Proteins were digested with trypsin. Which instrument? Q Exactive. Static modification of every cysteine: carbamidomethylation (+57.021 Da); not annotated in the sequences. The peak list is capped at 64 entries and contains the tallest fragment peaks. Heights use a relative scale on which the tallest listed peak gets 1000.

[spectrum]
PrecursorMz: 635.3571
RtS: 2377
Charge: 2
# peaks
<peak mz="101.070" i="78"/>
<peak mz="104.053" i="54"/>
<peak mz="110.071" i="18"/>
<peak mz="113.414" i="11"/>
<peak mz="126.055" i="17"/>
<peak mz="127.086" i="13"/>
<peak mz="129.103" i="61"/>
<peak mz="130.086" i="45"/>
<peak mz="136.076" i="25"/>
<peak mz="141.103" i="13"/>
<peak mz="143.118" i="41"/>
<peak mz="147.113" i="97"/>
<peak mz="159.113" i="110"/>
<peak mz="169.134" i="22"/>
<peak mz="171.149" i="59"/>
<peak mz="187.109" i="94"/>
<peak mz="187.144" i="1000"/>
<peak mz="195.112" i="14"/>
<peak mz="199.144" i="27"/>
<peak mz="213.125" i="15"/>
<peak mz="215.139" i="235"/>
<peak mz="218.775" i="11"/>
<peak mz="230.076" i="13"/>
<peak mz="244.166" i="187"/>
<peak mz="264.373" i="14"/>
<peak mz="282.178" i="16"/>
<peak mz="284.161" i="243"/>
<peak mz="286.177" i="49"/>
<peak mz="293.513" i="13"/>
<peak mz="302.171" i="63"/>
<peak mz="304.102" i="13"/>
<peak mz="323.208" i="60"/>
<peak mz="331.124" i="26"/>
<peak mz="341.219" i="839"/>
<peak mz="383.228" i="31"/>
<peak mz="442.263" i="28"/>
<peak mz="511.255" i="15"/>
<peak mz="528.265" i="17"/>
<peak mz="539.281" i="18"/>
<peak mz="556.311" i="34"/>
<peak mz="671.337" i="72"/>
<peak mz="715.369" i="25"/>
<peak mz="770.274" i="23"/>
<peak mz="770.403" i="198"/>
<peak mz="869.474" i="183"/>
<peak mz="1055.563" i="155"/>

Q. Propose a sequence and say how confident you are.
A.
#1 TLSVVVDNTPPK	99%

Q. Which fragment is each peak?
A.
- y1-H2O, 129.10
- y1-NH3, 130.09
- y1, 147.11
- SV-CO internal, 159.11
- VV-CO internal, 171.15
- SV internal, 187.11
- a2, 187.14
- PP internal, 195.11
- VV internal, 199.14
- b2, 215.14
- DN internal, 230.08
- y2, 244.17
- b3-H2O, 284.16
- SVV internal, 286.18
- b3, 302.17
- y3-H2O, 323.21
- DNT internal, 331.12
- y3, 341.22
- b4-H2O, 383.23
- y4, 442.26
- y5-NH3, 539.28
- y5, 556.31
- y6, 671.34
- y7, 770.40
- y8, 869.47

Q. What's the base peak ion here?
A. The signal at m/z 187.144 corresponds to a2, namely the first 2 residues (TL), charge 1+, minus CO.

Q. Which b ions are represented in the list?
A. b2 and b3.

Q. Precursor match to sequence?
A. Calculated m/z: 635.3561; error: +1.6 ppm.

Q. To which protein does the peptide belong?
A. Ig-like domain-containing protein (TPHV1_120073, A0A0B7GQT3, Treponema phagedenis), residues 107 to 118.